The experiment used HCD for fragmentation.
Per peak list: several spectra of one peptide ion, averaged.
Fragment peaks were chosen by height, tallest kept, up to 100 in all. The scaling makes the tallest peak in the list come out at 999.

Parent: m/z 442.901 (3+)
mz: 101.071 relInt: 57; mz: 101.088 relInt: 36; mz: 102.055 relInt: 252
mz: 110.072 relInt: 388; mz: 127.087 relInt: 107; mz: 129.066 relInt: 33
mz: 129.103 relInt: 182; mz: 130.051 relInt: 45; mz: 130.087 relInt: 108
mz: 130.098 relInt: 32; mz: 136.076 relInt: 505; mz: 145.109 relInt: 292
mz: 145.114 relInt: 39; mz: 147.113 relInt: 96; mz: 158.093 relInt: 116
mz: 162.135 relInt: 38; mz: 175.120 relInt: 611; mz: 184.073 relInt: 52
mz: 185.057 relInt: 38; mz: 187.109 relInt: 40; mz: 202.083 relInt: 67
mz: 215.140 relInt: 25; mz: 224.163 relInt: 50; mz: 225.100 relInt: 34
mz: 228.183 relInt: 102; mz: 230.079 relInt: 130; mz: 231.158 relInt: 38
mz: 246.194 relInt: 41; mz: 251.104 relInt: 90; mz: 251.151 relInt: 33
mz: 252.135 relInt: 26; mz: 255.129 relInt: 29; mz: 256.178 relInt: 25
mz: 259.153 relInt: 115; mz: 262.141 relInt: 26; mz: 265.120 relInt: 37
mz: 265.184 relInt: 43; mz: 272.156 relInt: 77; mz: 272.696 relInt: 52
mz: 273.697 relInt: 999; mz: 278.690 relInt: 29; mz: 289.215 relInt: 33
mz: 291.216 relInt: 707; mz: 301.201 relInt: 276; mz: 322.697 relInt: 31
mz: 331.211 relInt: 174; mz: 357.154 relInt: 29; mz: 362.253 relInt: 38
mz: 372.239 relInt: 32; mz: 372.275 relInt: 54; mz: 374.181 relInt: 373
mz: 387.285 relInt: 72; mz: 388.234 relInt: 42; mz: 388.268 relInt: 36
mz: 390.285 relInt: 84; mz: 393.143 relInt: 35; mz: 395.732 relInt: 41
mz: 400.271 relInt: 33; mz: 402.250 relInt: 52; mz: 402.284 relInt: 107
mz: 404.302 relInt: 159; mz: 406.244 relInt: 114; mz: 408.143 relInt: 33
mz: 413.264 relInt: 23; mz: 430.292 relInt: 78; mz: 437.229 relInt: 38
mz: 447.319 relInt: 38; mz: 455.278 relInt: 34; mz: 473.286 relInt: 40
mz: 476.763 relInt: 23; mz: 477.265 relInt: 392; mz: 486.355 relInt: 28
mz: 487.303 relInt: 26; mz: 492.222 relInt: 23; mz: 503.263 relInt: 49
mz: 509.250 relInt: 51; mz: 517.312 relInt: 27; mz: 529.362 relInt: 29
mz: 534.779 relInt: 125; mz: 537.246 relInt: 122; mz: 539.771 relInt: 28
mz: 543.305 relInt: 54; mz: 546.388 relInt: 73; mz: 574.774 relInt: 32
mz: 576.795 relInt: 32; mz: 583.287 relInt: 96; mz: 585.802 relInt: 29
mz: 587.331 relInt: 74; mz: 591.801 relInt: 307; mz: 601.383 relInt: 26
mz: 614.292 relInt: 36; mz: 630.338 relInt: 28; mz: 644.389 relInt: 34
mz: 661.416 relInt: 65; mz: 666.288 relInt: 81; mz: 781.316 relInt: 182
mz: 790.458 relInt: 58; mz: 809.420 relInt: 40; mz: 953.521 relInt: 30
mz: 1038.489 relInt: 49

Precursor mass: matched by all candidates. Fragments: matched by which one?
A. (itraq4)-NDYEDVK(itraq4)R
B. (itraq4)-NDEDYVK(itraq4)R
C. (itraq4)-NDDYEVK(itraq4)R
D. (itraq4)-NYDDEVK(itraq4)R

(itraq4)-NDYEDVK(itraq4)R, choice A. Count the b and y ions that match: 18 for A, 12 for B, 12 for C and 12 for D.

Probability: 0.99
Marked peaks:
| m/z | ion |
|---|---|
| 273.697 | y3++ |
| 175.120 | y1 |
| 136.076 | imm Y |
| 477.265 | y6++ |
| 374.181 | b2 |
| 145.109 | tag ion |
| 102.055 | imm E |
| 781.316 | b5 |
| 331.211 | y4++ |
| 534.779 | y7++ |
| 537.246 | b3 |
| 158.093 | y1-NH3 |
| 259.153 | b1 |
| 666.288 | b4 |
| 430.292 | y2-NH3 |
| 546.388 | y3 |
| 661.416 | y4 |
| 790.458 | y5 |
| 372.275 | int VK(itraq4) |
| 509.250 | a3 |
| 224.163 | y2++ |
| 265.184 | y3-NH3++ |
| 395.732 | y5++ |
| 231.158 | a1 |
| 437.229 | p-NH3+++ |
| 447.319 | y2 |
| 644.389 | y4-NH3 |
| 408.143 | int DYE |
| 576.795 | b7++ |
| 322.697 | y4-NH3++ |
| 953.521 | y6 |
| 529.362 | y3-NH3 |
| 357.154 | b2-NH3 |
| 487.303 | int DVK(itraq4) |